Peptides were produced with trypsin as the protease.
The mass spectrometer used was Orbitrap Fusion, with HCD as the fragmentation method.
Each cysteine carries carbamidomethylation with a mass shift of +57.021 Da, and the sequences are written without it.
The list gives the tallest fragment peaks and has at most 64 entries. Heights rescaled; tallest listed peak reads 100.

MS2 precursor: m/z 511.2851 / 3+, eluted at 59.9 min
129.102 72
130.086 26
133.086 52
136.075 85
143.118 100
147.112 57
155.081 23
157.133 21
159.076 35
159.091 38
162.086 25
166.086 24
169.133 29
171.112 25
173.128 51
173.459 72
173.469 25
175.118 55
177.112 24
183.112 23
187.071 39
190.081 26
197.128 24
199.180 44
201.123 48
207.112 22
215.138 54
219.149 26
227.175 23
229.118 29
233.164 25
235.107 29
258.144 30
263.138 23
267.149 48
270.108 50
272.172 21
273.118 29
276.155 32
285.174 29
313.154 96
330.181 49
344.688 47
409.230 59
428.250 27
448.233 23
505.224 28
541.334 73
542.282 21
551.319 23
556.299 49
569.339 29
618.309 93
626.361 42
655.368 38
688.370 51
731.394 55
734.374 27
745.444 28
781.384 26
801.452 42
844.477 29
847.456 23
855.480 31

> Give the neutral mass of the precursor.
1530.833 Da, which is the difference m/z − 1.00728 multiplied by 3.

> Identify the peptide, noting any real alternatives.
KADIIM(+15.99)ILINDEK
How sure: 0.99

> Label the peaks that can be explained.
  129.10 y_1-18
  130.09 y_1-17
  147.11 y_1
  183.11 b_2-17
  258.14 y_2-18
  276.16 y_2
  344.69 b_6(2+)
  428.25 b_4
  505.22 y_4
  541.33 b_5
  618.31 y_5
  688.37 b_6
  731.39 y_6
  801.45 b_7
  844.48 y_7

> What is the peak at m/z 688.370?
At m/z 688.370: b_6, corresponding to the first 6 residues (KADIIM), charge 1+.

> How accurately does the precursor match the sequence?
Calculation gives m/z 511.2849, hence an error of +0.5 ppm.

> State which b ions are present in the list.
b4, b5, b6 and b7.

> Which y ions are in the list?
y1, y2, y4, y5, y6 and y7.